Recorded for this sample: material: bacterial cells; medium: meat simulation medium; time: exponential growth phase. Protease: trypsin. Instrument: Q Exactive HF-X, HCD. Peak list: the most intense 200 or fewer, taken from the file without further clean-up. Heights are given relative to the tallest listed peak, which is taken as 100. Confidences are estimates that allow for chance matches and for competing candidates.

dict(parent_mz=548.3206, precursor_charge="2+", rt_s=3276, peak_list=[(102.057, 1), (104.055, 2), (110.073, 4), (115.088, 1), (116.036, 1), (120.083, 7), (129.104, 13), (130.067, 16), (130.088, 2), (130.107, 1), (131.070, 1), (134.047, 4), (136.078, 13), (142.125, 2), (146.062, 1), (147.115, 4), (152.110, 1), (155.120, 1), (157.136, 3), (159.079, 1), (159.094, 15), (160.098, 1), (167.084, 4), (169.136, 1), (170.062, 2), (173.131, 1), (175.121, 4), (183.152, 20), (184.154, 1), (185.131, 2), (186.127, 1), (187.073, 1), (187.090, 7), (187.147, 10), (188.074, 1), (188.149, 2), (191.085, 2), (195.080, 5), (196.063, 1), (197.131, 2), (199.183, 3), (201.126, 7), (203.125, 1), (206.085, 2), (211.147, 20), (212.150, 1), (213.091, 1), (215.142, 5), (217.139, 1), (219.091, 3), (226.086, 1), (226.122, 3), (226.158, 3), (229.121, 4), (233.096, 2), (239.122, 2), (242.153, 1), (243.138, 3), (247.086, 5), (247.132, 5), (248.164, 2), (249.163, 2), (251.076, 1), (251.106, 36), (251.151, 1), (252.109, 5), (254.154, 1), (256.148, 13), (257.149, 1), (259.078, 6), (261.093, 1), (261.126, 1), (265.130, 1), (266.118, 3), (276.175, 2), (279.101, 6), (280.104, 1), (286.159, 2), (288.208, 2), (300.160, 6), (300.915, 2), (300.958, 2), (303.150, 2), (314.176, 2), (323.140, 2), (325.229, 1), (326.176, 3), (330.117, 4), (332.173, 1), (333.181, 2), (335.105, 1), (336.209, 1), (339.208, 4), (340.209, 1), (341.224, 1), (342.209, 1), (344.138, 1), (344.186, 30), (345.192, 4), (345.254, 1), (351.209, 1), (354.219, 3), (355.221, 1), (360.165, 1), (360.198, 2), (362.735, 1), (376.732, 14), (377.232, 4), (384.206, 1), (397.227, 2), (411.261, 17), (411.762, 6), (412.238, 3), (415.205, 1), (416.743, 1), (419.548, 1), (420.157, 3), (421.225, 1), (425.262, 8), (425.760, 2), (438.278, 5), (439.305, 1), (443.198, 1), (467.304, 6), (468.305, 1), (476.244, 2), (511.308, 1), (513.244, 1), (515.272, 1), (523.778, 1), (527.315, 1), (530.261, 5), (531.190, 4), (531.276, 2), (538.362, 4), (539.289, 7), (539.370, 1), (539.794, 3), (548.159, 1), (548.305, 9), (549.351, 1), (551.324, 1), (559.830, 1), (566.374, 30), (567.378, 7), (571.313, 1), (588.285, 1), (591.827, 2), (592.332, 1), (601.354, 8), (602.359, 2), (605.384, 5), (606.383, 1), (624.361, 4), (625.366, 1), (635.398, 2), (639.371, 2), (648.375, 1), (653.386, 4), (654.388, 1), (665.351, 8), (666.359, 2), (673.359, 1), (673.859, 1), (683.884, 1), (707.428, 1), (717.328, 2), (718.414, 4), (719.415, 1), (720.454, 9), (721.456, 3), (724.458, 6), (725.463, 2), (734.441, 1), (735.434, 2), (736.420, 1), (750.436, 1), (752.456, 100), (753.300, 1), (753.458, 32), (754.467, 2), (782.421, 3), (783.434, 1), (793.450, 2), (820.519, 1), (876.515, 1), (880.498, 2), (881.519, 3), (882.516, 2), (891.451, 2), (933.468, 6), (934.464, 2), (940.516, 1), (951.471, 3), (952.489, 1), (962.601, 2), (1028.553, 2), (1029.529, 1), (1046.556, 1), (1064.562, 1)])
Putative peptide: KPQIVWPLD
How sure: 0.99
PTMs: none; Calculated monoisotopic mass: 1094.6124 Da; Bonds covered: 7 of 8; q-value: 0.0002; Protein's organism: Brochothrix thermosphacta; Observed mass: 1094.627 Da
Fragment matches: 116.036 (y1-H2O+) | 134.047 (y1+) | 159.094 (imm(W)) | 160.098 (imm(W) isotope) | 226.158 (b2+) | 229.121 (y2-H2O+) | 247.132 (y2+) | 326.176 (y3-H2O+) | 336.209 (b3-H2O+) | 339.208 (int PQI) | 340.209 (int PQI isotope) | 341.224 (int QIV) | 344.186 (y3+) | 345.192 (y3+ isotope) | 354.219 (b3+) | 355.221 (b3+ isotope) | 376.732 (b6++) | 377.232 (b6++ isotope) | 397.227 (int WPL) | 416.743 (b7-NH3++) | 425.262 (b7++) | 425.760 (b7++ isotope) | 438.278 (int PQIV) | 439.305 (a4+) | 467.304 (b4+) | 468.305 (b4+ isotope) | 566.374 (b5+) | 567.378 (b5+ isotope) | 624.361 (int PQIVW) | 625.366 (int PQIVW isotope) | 724.458 (a6+) | 725.463 (a6+ isotope) | 734.441 (b6-H2O+) | 735.434 (b6-NH3+) | 752.456 (b6+) | 753.458 (b6+ isotope) | 754.467 (b6+ 2nd isotope) | 962.601 (b8+)
Another precursor seems to contribute: EM[+15.9949]AIELFKPFVM[+15.9949]R/3 at m/z 548.29, with 175.121 (y1+) | 421.225 (y3+) | 665.351 (y5+) | 793.450 (y6+) | 940.516 (y7+)